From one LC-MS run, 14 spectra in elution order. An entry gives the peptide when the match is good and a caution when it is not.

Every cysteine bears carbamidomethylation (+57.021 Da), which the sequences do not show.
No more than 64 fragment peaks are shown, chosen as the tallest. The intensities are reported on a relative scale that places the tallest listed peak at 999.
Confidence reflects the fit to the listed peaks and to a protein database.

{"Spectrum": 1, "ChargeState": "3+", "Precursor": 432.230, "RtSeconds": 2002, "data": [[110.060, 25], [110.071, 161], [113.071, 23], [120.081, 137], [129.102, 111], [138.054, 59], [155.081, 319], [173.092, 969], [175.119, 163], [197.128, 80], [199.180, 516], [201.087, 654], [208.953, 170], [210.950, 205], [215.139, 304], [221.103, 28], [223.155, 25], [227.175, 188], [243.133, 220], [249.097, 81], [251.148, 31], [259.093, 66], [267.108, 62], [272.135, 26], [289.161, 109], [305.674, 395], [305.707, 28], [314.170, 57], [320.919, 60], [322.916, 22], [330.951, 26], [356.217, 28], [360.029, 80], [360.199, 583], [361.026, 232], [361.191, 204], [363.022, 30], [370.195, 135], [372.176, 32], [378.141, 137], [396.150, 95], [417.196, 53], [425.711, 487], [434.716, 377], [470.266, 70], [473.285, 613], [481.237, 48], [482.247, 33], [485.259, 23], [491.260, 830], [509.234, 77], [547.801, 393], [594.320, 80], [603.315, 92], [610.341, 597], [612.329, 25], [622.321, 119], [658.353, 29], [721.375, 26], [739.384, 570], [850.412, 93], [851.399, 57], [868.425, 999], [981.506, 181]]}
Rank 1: AEIIEEHLANR, probability 0.99
Modified residues: none | Explained intensity: 84% | Backbone bonds with an ion: 9 of 10 | Source protein: Histone PARylation factor 1 (HPF1, Q9NWY4)
Assigned peaks: immonium H at 110.071, a2 at 173.092, y1 at 175.119, II-CO internal at 199.180, b2 at 201.087, EI-CO internal at 215.139, HL-CO internal at 223.155, II internal at 227.175, EI internal at 243.133, EH-H2O internal at 249.097, HL internal at 251.148, EE internal at 259.093, EH internal at 267.108, y2-NH3 at 272.135, y2 at 289.161, y5^2+ at 305.674, b3 at 314.170, EII internal at 356.217, y3 at 360.199, y6-H2O^2+ at 361.191, y6^2+ at 370.195, IEE internal at 372.176, EEH-H2O internal at 378.141, EEH internal at 396.150, y7-H2O^2+ at 425.711, y7^2+ at 434.716, y4 at 473.285, EIIE internal at 485.259, y8^2+ at 491.260, IEEH internal at 509.234, y9^2+ at 547.801, y10-H2O^2+ at 603.315, y5 at 610.341, y6-H2O at 721.375, y6 at 739.384, y7-H2O at 850.412, y7-NH3 at 851.399, y7 at 868.425, y8 at 981.506

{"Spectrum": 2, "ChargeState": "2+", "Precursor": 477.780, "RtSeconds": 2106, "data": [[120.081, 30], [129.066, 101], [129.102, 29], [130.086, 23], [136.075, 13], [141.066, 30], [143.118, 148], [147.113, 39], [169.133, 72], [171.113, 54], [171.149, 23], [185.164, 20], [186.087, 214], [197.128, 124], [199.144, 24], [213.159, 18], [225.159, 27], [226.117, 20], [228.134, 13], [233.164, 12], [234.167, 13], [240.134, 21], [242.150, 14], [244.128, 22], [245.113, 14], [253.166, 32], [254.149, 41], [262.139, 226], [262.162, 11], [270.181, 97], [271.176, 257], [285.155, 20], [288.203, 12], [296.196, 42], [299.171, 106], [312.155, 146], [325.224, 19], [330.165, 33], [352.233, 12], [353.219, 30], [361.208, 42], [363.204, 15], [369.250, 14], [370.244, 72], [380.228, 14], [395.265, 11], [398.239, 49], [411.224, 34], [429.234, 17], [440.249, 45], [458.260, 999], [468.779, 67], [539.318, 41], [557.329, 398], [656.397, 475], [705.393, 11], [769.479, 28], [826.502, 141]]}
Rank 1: GAGLVVPVDK, probability 0.90
Modified residues: none | Explained intensity: 91% | Backbone bonds with an ion: 8 of 9 | Source protein: Histone PARylation factor 1 (HPF1, Q9NWY4)
Assigned peaks: b2 at 129.066, y1-H2O at 129.102, y1-NH3 at 130.086, GL-CO internal at 143.118, y1 at 147.113, VP-CO internal at 169.133, GL internal at 171.113, VV-CO internal at 171.149, LV-CO internal at 185.164, b3 at 186.087, VP internal at 197.128, VV internal at 199.144, LV internal at 213.159, AGL internal at 242.150, y2-H2O at 244.128, y2-NH3 at 245.113, y2 at 262.139, GLV internal at 270.181, a4 at 271.176, VVP internal at 296.196, b4 at 299.171, PVD internal at 312.155, y3 at 361.208, GLVV internal at 369.250, a5 at 370.244, b5-H2O at 380.228, VVPV internal at 395.265, b5 at 398.239, VPVD internal at 411.224, y4-H2O at 440.249, y4 at 458.260, prec-H2O^2+ at 468.779, y5-H2O at 539.318, y5 at 557.329, y6 at 656.397, y7 at 769.479, y8 at 826.502

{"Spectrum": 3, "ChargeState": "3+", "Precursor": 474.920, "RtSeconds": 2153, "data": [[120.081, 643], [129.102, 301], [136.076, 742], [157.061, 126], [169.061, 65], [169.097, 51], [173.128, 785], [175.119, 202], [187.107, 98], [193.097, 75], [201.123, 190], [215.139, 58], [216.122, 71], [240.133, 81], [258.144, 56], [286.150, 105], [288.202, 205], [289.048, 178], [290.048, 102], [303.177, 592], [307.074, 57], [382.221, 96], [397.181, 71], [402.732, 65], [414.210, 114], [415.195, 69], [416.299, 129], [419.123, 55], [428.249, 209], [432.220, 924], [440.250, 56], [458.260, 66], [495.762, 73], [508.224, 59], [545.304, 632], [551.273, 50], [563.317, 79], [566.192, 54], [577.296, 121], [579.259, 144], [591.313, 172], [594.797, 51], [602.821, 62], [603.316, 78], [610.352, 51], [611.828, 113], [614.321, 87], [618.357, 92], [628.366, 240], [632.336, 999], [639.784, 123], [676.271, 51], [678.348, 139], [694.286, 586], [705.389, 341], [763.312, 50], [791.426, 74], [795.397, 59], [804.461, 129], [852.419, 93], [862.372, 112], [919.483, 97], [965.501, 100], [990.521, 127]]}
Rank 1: TARELGYSLEQR, probability 0.90
Modified residues: none | Explained intensity: 40% | Backbone bonds with an ion: 8 of 11 | Source protein: Putative histone PARylation factor 1-like (A8MVJ9)
Assigned peaks: immonium Y at 136.076, y1 at 175.119, y2-NH3 at 286.150, y2 at 303.177, y3-H2O at 414.210, y3-NH3 at 415.195, y3 at 432.220, y4 at 545.304, y5-H2O at 614.321, y5 at 632.336, y6 at 795.397, y7 at 852.419, y8 at 965.501

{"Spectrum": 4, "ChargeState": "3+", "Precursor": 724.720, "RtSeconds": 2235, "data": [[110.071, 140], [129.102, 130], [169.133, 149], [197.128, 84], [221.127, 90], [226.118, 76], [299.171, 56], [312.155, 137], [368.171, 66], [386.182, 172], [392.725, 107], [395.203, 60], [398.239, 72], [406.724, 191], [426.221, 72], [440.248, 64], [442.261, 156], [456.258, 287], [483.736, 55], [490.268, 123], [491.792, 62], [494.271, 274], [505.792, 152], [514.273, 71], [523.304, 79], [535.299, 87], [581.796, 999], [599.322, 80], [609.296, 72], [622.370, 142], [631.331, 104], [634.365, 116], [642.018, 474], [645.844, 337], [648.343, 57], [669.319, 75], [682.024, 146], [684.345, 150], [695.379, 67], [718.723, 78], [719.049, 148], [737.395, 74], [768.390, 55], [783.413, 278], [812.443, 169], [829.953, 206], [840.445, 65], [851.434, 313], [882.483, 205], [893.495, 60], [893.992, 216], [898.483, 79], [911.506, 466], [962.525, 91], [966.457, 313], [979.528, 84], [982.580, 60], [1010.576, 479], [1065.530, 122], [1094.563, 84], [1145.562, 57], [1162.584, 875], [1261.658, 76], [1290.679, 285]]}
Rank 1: KTFHGAGLVVPVDKNDVGYR, probability 0.99
Modified residues: none | Explained intensity: 66% | Backbone bonds with an ion: 13 of 19 | Source protein: Histone PARylation factor 1 (HPF1, Q9NWY4)
Assigned peaks: immonium H at 110.071, VP-CO internal at 169.133, VP internal at 197.128, GAGL internal at 299.171, PVD internal at 312.155, TFH-H2O internal at 368.171, TFH internal at 386.182, y3 at 395.203, b8^2+ at 406.724, y7^2+ at 426.221, PVDK internal at 440.248, b9^2+ at 456.258, y8^2+ at 483.736, y4 at 494.271, b10^2+ at 505.792, b4 at 514.273, y10^2+ at 581.796, y17^3+ at 599.322, y5 at 609.296, y11^2+ at 631.331, y18^3+ at 648.343, PVDKND internal at 669.319, y19^3+ at 682.024, prec-H2O^3+ at 718.723, prec-NH3^3+ at 719.049, b8 at 812.443, y16^2+ at 829.953, y7 at 851.434, b9-H2O at 893.495, y17^2+ at 898.483, b9 at 911.506, y8 at 966.457, a10 at 982.580, b10 at 1010.576, y9 at 1065.530, y10-NH3 at 1145.562, y10 at 1162.584, y11 at 1261.658

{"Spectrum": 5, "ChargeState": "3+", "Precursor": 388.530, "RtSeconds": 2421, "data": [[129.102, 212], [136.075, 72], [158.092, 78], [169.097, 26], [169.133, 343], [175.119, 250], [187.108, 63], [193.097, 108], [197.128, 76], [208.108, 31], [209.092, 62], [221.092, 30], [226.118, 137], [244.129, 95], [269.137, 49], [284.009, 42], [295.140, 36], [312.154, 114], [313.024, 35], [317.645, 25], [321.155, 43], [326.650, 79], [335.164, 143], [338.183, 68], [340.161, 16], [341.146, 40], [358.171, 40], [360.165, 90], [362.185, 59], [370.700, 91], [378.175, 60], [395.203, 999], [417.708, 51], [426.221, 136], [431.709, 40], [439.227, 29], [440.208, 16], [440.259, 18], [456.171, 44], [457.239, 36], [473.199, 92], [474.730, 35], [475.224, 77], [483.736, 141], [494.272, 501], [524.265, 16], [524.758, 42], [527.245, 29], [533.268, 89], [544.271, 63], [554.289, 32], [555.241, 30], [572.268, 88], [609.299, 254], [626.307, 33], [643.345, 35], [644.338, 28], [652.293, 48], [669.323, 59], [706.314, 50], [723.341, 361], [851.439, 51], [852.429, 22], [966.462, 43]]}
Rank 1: PVDKNDVGYR selected as M+1, probability 0.90
Modified residues: none | Explained intensity: 77% | Backbone bonds with an ion: 9 of 9 | Source protein: Histone PARylation factor 1 (HPF1, Q9NWY4)
Assigned peaks: immonium Y at 136.075, y1-NH3 at 158.092, a2 at 169.133, y1 at 175.119, GY-CO internal at 193.097, b2 at 197.128, GY internal at 221.092, DK internal at 244.129, b5-NH3^2+ at 269.137, b3 at 312.154, y2-NH3 at 321.155, b6-NH3^2+ at 326.650, b6^2+ at 335.164, y2 at 338.183, DKN internal at 358.171, y3-NH3 at 378.175, y3 at 395.203, y7-NH3^2+ at 417.708, y7^2+ at 426.221, VDKN internal at 457.239, DKND internal at 473.199, y8-H2O^2+ at 474.730, y8-NH3^2+ at 475.224, y8^2+ at 483.736, y4 at 494.272, y9-H2O^2+ at 524.265, y9-NH3^2+ at 524.758, y9^2+ at 533.268, b5 at 554.289, y5 at 609.299, b6-NH3 at 652.293, b6 at 669.323, y6-NH3 at 706.314, y6 at 723.341, y7 at 851.439, y8 at 966.462

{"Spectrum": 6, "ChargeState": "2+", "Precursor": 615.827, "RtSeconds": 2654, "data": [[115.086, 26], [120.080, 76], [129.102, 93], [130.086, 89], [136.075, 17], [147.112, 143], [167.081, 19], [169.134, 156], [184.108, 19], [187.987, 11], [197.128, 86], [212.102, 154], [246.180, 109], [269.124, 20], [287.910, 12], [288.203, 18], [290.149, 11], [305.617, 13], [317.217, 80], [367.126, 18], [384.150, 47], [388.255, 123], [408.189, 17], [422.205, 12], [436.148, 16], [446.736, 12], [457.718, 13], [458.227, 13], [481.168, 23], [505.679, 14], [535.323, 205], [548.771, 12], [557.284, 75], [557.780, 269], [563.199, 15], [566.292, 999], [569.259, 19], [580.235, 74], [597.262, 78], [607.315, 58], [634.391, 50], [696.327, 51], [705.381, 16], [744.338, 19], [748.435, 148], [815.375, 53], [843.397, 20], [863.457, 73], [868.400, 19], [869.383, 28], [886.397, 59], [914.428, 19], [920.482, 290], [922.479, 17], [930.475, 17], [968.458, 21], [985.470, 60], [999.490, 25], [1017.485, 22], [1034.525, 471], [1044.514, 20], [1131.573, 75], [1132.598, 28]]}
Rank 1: VPNGDNVFAAVK, probability 0.99
Modified residues: none | Explained intensity: 87% | Backbone bonds with an ion: 11 of 11
Assigned peaks: immonium F at 120.080, y1-H2O at 129.102, y1-NH3 at 130.086, y1 at 147.112, a2 at 169.134, PN-CO internal at 184.108, b2 at 197.128, PN internal at 212.102, y2 at 246.180, PNG internal at 269.124, FAA internal at 290.149, y3 at 317.217, PNGD internal at 384.150, y4 at 388.255, y5 at 535.323, y11-H2O^2+ at 557.284, y11-NH3^2+ at 557.780, y11^2+ at 566.292, b6-NH3 at 580.235, b6 at 597.262, prec-NH3^2+ at 607.315, y6 at 634.391, b7 at 696.327, y7 at 748.435, b8 at 843.397, y8 at 863.457, b9 at 914.428, y9 at 920.482, b10 at 985.470, y10 at 1034.525, y11 at 1131.573

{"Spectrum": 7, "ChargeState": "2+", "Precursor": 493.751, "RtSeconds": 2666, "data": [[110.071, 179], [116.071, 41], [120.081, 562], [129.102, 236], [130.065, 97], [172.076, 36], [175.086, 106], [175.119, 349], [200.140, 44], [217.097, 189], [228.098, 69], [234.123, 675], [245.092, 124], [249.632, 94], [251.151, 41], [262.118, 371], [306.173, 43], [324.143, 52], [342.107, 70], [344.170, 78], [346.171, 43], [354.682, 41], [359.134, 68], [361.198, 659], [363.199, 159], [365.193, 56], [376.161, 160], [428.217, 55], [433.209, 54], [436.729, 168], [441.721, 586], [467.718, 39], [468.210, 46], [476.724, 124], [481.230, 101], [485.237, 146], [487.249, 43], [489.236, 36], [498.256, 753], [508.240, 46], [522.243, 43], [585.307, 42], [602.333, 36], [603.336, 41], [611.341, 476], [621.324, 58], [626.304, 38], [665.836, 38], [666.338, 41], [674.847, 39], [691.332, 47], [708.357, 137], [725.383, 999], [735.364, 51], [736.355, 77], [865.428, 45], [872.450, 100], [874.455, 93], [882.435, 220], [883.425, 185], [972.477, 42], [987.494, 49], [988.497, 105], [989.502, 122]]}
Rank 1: NFNLHWR, probability 0.99
Modified residues: none | Explained intensity: 66% | Backbone bonds with an ion: 6 of 6
Assigned peaks: immonium H at 110.071, immonium F at 120.081, y1 at 175.119, a2 at 234.123, b2-NH3 at 245.092, LH internal at 251.151, b2 at 262.118, y4^2+ at 306.173, HW internal at 324.143, y2-NH3 at 344.170, y5-NH3^2+ at 354.682, b3-NH3 at 359.134, y2 at 361.198, y5^2+ at 363.199, NLH internal at 365.193, b3 at 376.161, y6-NH3^2+ at 428.217, y6^2+ at 436.729, y3-NH3 at 481.230, prec-NH3^2+ at 485.237, y3 at 498.256, y4 at 611.341, b5 at 626.304, y5-NH3 at 708.357, y5 at 725.383, y6 at 872.450

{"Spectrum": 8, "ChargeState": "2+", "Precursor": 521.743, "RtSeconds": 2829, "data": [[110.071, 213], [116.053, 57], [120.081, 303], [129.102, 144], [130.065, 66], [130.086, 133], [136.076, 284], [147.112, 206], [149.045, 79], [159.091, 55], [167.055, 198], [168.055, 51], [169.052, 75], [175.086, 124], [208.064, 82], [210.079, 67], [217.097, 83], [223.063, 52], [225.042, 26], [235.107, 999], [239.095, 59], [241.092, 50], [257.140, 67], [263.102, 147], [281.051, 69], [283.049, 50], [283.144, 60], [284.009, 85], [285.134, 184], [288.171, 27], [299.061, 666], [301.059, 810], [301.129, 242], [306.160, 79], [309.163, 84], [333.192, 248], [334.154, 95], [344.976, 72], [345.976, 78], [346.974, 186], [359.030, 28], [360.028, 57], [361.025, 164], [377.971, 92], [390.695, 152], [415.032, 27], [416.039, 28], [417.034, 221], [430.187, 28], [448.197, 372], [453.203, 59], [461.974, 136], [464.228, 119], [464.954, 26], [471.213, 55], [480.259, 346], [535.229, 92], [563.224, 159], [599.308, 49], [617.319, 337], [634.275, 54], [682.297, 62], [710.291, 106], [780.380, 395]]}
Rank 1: DFYHFWK, probability 0.99
Modified residues: none | Explained intensity: 59% | Backbone bonds with an ion: 6 of 6
Assigned peaks: immonium H at 110.071, immonium F at 120.081, y1-H2O at 129.102, y1-NH3 at 130.086, immonium Y at 136.076, y1 at 147.112, immonium W at 159.091, a2 at 235.107, HF-CO internal at 257.140, b2 at 263.102, HF internal at 285.134, YH internal at 301.129, FW-CO internal at 306.160, y4^2+ at 309.163, y2 at 333.192, FW internal at 334.154, y5^2+ at 390.695, FYH internal at 448.197, y6^2+ at 464.228, HFW internal at 471.213, y3 at 480.259, a4 at 535.229, b4 at 563.224, y4-H2O at 599.308, y4 at 617.319, YHFW internal at 634.275, a5 at 682.297, b5 at 710.291, y5 at 780.380

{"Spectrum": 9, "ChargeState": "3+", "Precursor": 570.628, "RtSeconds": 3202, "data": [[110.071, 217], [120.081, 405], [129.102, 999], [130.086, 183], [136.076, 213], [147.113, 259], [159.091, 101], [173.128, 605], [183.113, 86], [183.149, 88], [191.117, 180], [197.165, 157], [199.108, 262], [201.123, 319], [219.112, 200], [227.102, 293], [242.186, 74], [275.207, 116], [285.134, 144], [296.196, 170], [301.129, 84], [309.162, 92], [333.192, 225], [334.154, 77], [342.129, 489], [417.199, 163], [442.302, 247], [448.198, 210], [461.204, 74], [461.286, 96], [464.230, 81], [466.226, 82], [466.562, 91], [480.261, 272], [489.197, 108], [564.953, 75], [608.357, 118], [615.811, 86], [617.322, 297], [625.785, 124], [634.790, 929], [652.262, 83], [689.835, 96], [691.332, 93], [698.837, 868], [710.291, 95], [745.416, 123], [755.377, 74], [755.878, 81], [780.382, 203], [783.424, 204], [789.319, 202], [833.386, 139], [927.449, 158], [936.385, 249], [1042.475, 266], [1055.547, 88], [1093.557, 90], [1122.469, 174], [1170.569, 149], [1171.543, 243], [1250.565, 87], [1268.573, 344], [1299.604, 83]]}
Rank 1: KLSLPEDFYHFWK, probability 0.99
Modified residues: none | Explained intensity: 70% | Backbone bonds with an ion: 10 of 12 | Source protein: Histone PARylation factor 1 (HPF1, Q9NWY4)
Assigned peaks: immonium H at 110.071, immonium F at 120.081, y1-H2O at 129.102, y1-NH3 at 130.086, immonium Y at 136.076, y1 at 147.113, immonium W at 159.091, LS-CO internal at 173.128, LS-H2O internal at 183.113, PE-CO internal at 199.108, LS internal at 201.123, PE internal at 227.102, b2 at 242.186, HF internal at 285.134, YH internal at 301.129, y4^2+ at 309.162, y2 at 333.192, FW internal at 334.154, PED internal at 342.129, b4 at 442.302, FYH internal at 448.198, y6^2+ at 464.230, y3 at 480.261, PEDF internal at 489.197, prec-NH3^3+ at 564.953, b10^2+ at 615.811, y4 at 617.322, y9-H2O^2+ at 625.785, y9^2+ at 634.790, PEDFY internal at 652.262, y10^2+ at 691.332, y5 at 780.382, b7 at 783.424, PEDFYH internal at 789.319, y6 at 927.449, y7 at 1042.475, b9 at 1093.557, y9-H2O at 1250.565, y9 at 1268.573

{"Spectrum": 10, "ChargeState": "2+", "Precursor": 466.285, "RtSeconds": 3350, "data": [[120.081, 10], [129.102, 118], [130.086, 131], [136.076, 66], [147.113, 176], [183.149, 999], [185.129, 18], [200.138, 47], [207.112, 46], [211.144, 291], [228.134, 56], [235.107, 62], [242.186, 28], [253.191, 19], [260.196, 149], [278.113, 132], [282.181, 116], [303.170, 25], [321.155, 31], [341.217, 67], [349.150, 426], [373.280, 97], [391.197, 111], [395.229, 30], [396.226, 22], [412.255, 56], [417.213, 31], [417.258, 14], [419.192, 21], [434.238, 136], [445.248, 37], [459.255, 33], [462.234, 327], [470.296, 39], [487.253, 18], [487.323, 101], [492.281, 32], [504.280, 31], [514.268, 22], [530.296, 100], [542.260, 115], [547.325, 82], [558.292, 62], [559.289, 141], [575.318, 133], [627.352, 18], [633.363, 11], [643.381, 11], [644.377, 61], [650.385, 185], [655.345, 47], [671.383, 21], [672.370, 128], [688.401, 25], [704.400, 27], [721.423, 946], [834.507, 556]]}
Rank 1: PLAYNLLK, probability 0.99
Modified residues: none | Explained intensity: 86% | Backbone bonds with an ion: 7 of 7
Assigned peaks: y1-H2O at 129.102, y1-NH3 at 130.086, immonium Y at 136.076, y1 at 147.113, a2 at 183.149, LA internal at 185.129, NL-CO internal at 200.138, AY-CO internal at 207.112, b2 at 211.144, NL internal at 228.134, AY internal at 235.107, y2-H2O at 242.186, y2 at 260.196, YN internal at 278.113, b3 at 282.181, NLL internal at 341.217, AYN internal at 349.150, y3 at 373.280, YNL internal at 391.197, b4 at 445.248, LAYN internal at 462.234, y4-NH3 at 470.296, y4 at 487.323, YNLL internal at 504.280, b5-NH3 at 542.260, b5 at 559.289, y5-NH3 at 633.363, a6 at 644.377, y5 at 650.385, b6-NH3 at 655.345, b6 at 672.370, y6-NH3 at 704.400, y6 at 721.423, y7 at 834.507

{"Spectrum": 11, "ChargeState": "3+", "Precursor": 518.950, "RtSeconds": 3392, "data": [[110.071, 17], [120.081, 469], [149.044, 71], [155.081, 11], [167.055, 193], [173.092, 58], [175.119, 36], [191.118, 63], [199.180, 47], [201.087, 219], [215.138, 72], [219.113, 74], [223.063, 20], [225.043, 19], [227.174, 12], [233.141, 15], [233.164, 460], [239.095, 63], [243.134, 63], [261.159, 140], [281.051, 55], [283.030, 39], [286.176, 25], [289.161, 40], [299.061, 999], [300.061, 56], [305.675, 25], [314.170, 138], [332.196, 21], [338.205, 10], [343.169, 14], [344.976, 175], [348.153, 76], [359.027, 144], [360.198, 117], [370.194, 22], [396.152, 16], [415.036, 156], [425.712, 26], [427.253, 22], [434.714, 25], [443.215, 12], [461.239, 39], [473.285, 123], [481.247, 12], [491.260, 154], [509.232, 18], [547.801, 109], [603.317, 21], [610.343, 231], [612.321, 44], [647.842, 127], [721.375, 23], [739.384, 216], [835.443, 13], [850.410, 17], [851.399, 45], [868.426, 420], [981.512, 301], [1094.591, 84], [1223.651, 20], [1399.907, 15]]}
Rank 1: LFAEIIEEHLANR, probability 0.90
Modified residues: none | Explained intensity: 67% | Backbone bonds with an ion: 12 of 12 | Source protein: Histone PARylation factor 1 (HPF1, Q9NWY4)
Assigned peaks: immonium H at 110.071, immonium F at 120.081, AE-CO internal at 173.092, y1 at 175.119, FA-CO internal at 191.118, II-CO internal at 199.180, AE internal at 201.087, EI-CO internal at 215.138, FA internal at 219.113, II internal at 227.174, a2 at 233.164, EI internal at 243.134, b2 at 261.159, y2 at 289.161, y5^2+ at 305.675, AEI internal at 314.170, b3 at 332.196, y3-NH3 at 343.169, FAE internal at 348.153, y3 at 360.198, y6^2+ at 370.194, EEH internal at 396.152, y7-H2O^2+ at 425.712, AEII internal at 427.253, y7^2+ at 434.714, b4 at 461.239, y4 at 473.285, y8^2+ at 491.260, IEEH internal at 509.232, y9^2+ at 547.801, y10-H2O^2+ at 603.317, y5 at 610.343, y10^2+ at 612.321, y11^2+ at 647.842, y12^2+ at 721.375, y6 at 739.384, y7-H2O at 850.410, y7-NH3 at 851.399, y7 at 868.426, y8 at 981.512, y9 at 1094.591, y10 at 1223.651

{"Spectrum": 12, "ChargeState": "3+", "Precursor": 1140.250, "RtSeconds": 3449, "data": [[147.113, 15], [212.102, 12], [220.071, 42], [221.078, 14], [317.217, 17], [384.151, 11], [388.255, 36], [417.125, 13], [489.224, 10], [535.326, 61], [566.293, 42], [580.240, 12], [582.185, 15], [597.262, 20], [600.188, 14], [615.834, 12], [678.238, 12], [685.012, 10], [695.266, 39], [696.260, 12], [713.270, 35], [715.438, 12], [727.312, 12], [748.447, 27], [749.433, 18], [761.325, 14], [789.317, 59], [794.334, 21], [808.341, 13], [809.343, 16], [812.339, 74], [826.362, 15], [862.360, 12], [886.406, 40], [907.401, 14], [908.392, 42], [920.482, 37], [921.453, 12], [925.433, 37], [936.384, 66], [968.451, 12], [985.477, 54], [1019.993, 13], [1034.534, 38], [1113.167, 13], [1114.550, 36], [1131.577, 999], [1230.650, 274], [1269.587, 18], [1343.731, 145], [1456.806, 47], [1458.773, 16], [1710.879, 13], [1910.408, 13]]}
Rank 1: PDEFPVYVGINEAKKN[Deamidated]CIIVPNGDNVFAAVK, probability 0.45; PDEFPVYVGIN[Deamidated]EAKKNCIIVPNGDNVFAAVK, probability 0.45; none of these, probability 0.10
The fragments leave the site open.
Source protein: Histone PARylation factor 1 (HPF1, Q9NWY4)
Assigned peaks, taking the likeliest candidate: y1 at 147.113, PN internal at 212.102, y3 at 317.217, PNGD internal at 384.151, y4 at 388.255, y5 at 535.326, y11^2+ at 566.293, PNGDNV internal at 597.262, y12^2+ at 615.834, y9 at 920.482, y10 at 1034.534, y11-NH3 at 1114.550, y11 at 1131.577, y12 at 1230.650, y13 at 1343.731, y14 at 1456.806

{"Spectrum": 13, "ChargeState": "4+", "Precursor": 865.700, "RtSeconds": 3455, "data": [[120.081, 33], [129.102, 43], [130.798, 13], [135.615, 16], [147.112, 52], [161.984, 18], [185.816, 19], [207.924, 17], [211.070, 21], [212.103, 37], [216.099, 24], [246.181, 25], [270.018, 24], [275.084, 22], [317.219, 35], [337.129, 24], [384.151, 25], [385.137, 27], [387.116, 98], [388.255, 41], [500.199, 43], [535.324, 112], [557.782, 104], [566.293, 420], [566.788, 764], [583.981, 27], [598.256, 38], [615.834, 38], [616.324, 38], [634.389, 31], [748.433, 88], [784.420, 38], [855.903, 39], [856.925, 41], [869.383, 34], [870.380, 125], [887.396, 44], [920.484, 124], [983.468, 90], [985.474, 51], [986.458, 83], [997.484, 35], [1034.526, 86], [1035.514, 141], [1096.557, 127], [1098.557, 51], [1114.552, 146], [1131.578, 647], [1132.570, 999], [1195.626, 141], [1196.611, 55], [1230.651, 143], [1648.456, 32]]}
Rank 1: [Acetyl]-PDEFPVYVGINEAKKNCIIVPNGDNVFAAVK, probability 0.90
Modified residues: acetylation on the N-terminus | Explained intensity: 39% | Backbone bonds with an ion: 11 of 30 | Source protein: Histone PARylation factor 1 (HPF1, Q9NWY4)
Assigned peaks: immonium F at 120.081, y1-H2O at 129.102, y1 at 147.112, y2 at 246.181, y3 at 317.219, PNGD internal at 384.151, y4 at 388.255, y5 at 535.324, y11-NH3^2+ at 557.782, y11^2+ at 566.293, y6 at 634.389, y7 at 748.433, b15-NH3^2+ at 856.925, y9 at 920.484, y10 at 1034.526, y11-NH3 at 1114.552, y11 at 1131.578, y12 at 1230.651

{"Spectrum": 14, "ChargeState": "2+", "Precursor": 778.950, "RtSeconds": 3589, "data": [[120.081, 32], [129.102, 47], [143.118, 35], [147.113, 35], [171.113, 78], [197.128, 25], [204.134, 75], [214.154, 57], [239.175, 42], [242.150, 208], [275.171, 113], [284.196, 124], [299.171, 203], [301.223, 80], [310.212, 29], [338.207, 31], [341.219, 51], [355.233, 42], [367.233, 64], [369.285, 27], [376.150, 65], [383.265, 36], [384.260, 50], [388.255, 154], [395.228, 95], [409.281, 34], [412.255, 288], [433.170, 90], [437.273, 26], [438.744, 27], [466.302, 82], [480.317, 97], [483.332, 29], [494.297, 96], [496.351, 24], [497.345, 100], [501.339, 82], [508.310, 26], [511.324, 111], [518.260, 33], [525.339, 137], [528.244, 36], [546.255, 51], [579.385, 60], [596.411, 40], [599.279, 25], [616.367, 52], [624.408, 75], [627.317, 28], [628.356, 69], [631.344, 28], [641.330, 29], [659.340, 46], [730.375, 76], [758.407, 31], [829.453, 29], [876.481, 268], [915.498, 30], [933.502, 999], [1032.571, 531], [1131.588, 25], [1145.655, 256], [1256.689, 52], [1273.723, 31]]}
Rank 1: LGLQLVGPYDILAGK, probability 0.90
Modified residues: none | Explained intensity: 78% | Backbone bonds with an ion: 12 of 14 | Source protein: Histone PARylation factor 1 (HPF1, Q9NWY4)
Assigned peaks: y1-H2O at 129.102, a2 at 143.118, y1 at 147.113, b2 at 171.113, y2 at 204.134, LQ-CO internal at 214.154, LQ internal at 242.150, y3 at 275.171, b3 at 284.196, GLQ internal at 299.171, QLV internal at 341.219, LQL internal at 355.233, LVGP internal at 367.233, PYD internal at 376.150, a4 at 384.260, y4 at 388.255, b4-NH3 at 395.228, b4 at 412.255, GPYD internal at 433.170, y8^2+ at 438.744, a5 at 497.345, y5 at 501.339, b5-NH3 at 508.310, b5 at 525.339, a6 at 596.411, y6 at 616.367, b6 at 624.408, y12-H2O^2+ at 628.356, y8 at 876.481, y9-H2O at 915.498, y9 at 933.502, y10 at 1032.571, y11 at 1145.655, y12-NH3 at 1256.689, y12 at 1273.723

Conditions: Species sampled: Homo sapiens. Fragment ions were generated by HCD.